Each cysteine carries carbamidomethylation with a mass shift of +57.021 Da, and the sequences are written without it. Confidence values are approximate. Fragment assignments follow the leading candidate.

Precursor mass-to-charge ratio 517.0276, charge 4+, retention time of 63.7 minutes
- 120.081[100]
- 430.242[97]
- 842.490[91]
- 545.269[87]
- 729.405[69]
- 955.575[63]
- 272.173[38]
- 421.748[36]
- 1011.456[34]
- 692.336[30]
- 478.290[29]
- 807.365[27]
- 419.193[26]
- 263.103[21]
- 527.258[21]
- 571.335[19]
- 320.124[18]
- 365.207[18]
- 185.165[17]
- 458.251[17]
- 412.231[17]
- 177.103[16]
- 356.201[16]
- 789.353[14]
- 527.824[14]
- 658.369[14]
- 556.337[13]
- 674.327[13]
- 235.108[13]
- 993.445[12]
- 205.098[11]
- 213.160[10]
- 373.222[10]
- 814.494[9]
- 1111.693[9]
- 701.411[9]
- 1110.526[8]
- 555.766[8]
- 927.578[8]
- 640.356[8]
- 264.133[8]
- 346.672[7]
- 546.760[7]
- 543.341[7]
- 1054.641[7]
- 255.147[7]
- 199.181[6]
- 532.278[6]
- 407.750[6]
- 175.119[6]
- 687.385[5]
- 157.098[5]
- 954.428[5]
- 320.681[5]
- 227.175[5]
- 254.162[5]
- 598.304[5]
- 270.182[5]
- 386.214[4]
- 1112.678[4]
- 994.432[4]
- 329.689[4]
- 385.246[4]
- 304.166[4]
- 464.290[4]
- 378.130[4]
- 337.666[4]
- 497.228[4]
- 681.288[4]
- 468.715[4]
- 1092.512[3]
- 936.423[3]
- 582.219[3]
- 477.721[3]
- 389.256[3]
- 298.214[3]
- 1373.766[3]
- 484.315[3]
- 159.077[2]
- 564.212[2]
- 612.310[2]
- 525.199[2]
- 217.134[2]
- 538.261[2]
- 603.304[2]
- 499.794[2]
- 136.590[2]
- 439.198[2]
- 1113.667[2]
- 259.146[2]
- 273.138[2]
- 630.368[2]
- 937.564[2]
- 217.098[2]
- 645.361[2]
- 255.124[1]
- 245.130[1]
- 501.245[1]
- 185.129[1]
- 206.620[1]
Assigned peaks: y1 = 175.119, y2 = 272.173, y2^2+ = 136.590, y3 = 373.222, y4 = 430.242, y5 = 545.269, y5^2+ = 273.138, y6 = 692.336, y6^2+ = 346.672, y7 = 807.365, y8 = 954.428, y8^2+ = 477.721, y9 = 1011.456, y10 = 1110.526, y10^2+ = 555.766, y11^2+ = 612.310, b2 = 254.162, b4 = 458.251, b5 = 571.335, b6 = 658.369, b6^2+ = 329.689, b7 = 729.405, b7^2+ = 365.207, b8 = 842.490, b8^2+ = 421.748, b9 = 955.575, b9^2+ = 478.290, b10 = 1054.641, b10^2+ = 527.824, b11^2+ = 556.337, b13 = 1373.766, b13^2+ = 687.385, y2-NH3 = 255.147, y4-H2O = 412.231, y4-H2O^2+ = 206.620, y5-H2O = 527.258, y5-H2O^2+ = 264.133, y6-H2O = 674.327, y6-H2O^2+ = 337.666, y7-H2O = 789.353, y8-H2O = 936.423, y8-H2O^2+ = 468.715, y9-H2O = 993.445, y9-NH3 = 994.432, y9-H2O^2+ = 497.228, y10-H2O = 1092.512, y10-H2O^2+ = 546.760, y11-H2O^2+ = 603.304, b6-H2O = 640.356, b6-H2O^2+ = 320.681, b7-H2O^2+ = 356.201, b9-H2O = 937.564, a5 = 543.341, a7 = 701.411, a8 = 814.494, a9 = 927.578, int. VG = 157.098, int. SA = 159.077, int. FG-CO = 177.103, int. AL = 185.129, int. IV-CO = 185.165, int. LI-CO = 199.181, int. FG = 205.098, int. IV = 213.160, int. PF-CO = 217.134, int. LI = 227.175, int. FD-CO = 235.108, int. PF = 245.130, int. FD = 263.103, int. IVG = 270.182, int. ALI = 298.214, int. VGF = 304.166, int. GFD = 320.124, int. DFD = 378.130, int. ISAL = 385.246, int. VGFD = 419.193, int. FDFD = 525.199, imm. F = 120.081
Assignment: RPFGISALIVGFDFDGTPR 99%
PTMs: none
Calculated monoisotopic mass: 2064.0793 Da
Precursor mass error: +1.0 ppm
Bond coverage: 16 of 18
Protein match: Proteasome subunit alpha type-7 (PSMA7, O14818)
Species: Homo sapiens
Neutral mass: 2064.081 Da
Order taken from the database: R1-P2, F3-G4

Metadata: Species of origin: Homo sapiens. The digestion used trypsin. MS/MS fragmentation: HCD.